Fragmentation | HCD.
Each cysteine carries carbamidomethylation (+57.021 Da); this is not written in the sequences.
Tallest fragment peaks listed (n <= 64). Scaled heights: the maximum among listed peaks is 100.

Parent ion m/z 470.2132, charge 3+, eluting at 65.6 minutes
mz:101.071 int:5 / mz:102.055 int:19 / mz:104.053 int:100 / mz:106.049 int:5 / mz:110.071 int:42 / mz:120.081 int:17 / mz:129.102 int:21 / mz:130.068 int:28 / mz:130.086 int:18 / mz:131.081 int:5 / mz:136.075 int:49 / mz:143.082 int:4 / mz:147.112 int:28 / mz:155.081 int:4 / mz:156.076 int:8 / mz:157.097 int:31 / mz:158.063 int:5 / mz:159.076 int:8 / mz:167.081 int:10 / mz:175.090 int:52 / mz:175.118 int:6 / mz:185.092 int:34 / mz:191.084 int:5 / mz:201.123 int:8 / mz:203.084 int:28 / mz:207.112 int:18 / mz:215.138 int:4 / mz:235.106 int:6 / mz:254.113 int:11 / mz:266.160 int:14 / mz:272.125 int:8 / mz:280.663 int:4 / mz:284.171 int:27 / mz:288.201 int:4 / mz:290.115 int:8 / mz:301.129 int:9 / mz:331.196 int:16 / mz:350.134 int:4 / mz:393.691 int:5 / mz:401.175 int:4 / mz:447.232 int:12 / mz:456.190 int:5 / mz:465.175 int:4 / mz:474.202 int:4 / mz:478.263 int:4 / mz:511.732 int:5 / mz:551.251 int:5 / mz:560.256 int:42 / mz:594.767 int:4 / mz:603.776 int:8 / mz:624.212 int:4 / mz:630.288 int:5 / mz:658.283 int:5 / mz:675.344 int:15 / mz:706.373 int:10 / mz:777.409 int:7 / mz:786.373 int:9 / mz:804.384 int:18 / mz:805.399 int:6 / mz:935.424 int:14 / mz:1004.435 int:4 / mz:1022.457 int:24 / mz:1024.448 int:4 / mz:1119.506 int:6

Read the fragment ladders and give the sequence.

The precursor appears at m/z 470.2132 with charge 3+; its neutral mass is 1407.618 Da.

For the y series, read from the C-terminus and start from water plus a proton (19.018):
y1 147.112: +128.094 = K
y2 284.171: +137.059 = H
y3 447.232: +163.061 = Y
y5 675.344: +228.112 = a mass that would fit D + L/I, or E + V, or M + P
y6 804.384: +129.040 = E
y7 935.424: +131.040 = M
y8 1022.457: +87.033 = S
y9 1119.506: +97.049 = P
Step from the final y ion to the whole peptide (MH+): 289.12 = an open gap

From the N-terminus, the b series, with one proton (1.007) as its origin:
b2 203.084: +202.077 = a mass that would fit A + M, or D + S, or T + T
b3 290.115: +87.031 = S
b5 474.202: +184.087 = a mass that would fit P + S

So far the sequence reads [gap 202.077]SPSME[gap 228.112]YHK, with masses in place of the unread parts.

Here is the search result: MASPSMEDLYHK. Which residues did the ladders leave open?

202.077 Da is MA, whose residues add up to 202.078.
228.112 Da is DL, whose residues add up to 228.111.
Whole peptide: calculated 1407.616 Da, measured 1407.618.

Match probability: 99%
What each peak is: 102.055 -> imm. E, 104.053 -> imm. M, 110.071 -> imm. H, 129.102 -> y1-H2O, 130.086 -> y1-NH3, 131.081 -> int. AS-CO, 136.075 -> imm. Y, 147.112 -> y1, 157.097 -> int. SP-CO, 159.076 -> int. AS, 167.081 -> int. SP-H2O, 175.090 -> a2, 185.092 -> int. SP, 203.084 -> b2, 254.113 -> int. SPS-H2O, 266.160 -> y2-H2O, 272.125 -> int. SPS, 280.663 -> y4^2+, 284.171 -> y2, 290.115 -> b3, 301.129 -> int. YH, 393.691 -> y6-H2O^2+, 447.232 -> y3, 456.190 -> b5-H2O, 474.202 -> b5, 511.732 -> y8^2+, 551.251 -> y9-H2O^2+, 560.256 -> y9^2+, 594.767 -> y10-H2O^2+, 603.776 -> y10^2+, 630.288 -> y11-H2O^2+, 675.344 -> y5, 786.373 -> y6-H2O, 804.384 -> y6, 935.424 -> y7, 1004.435 -> y8-H2O, 1022.457 -> y8, 1119.506 -> y9